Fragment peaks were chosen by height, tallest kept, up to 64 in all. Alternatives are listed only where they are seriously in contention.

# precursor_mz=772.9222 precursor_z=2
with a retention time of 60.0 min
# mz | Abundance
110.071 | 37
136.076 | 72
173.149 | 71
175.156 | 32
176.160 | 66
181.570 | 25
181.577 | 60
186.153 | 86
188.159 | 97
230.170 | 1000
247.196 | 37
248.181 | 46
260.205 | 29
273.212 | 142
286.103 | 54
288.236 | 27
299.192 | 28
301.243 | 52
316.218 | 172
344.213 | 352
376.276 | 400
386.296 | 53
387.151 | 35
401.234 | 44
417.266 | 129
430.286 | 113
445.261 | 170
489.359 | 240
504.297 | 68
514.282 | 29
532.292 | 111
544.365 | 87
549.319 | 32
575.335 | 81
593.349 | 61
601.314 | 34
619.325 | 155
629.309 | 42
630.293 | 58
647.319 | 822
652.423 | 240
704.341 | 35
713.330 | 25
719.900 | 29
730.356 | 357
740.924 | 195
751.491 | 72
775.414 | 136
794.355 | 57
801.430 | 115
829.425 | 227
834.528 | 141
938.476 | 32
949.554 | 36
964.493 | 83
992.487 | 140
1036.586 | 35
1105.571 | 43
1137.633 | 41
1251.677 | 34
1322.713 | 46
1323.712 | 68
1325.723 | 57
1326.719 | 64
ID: [+229.1629]-NTSDM[+15.9949]VYLK[+229.1629]
Confidence in the match: confident, 99%
Lower-ranked matches: -
Modified residues: a TMT 6/10/11-plex tag on the N-terminus, oxidation on M5 and a TMT 6/10/11-plex tag on K9
Precursor error: -1.5 ppm
Intensity explained: 72%
Backbone bonds with an ion: 8 of 8
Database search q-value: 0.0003
Protein: Disks large homolog 3 (Dlg3, P70175)
Protein positions: 318-326
Taxon: Mus musculus
Assigned peaks:
mz,ion
136.076,imm. Y
230.170,tag ion
316.218,a1
344.213,b1
376.276,y1
417.266,a2
445.261,b2
489.359,y2
504.297,a3
514.282,b3-H2O
532.292,b3
601.314,y8^2
619.325,a4
629.309,b4-H2O
630.293,b4-NH3
647.319,b4
652.423,y3
730.356,b5-CH4SO
740.924,p-CH4SO^2
751.491,y4
794.355,b5
829.425,b6-CH4SO
834.528,y5-CH4SO
949.554,y6-CH4SO
992.487,b7-CH4SO
1036.586,y7-CH4SO
1105.571,b8-CH4SO
1137.633,y8-CH4SO

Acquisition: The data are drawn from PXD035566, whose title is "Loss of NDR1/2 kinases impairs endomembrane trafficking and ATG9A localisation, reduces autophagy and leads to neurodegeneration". The sample was sourced from Mus musculus. Cleaved with trypsin. The instrument in this experiment was Orbitrap Eclipse; ions were fragmented by HCD.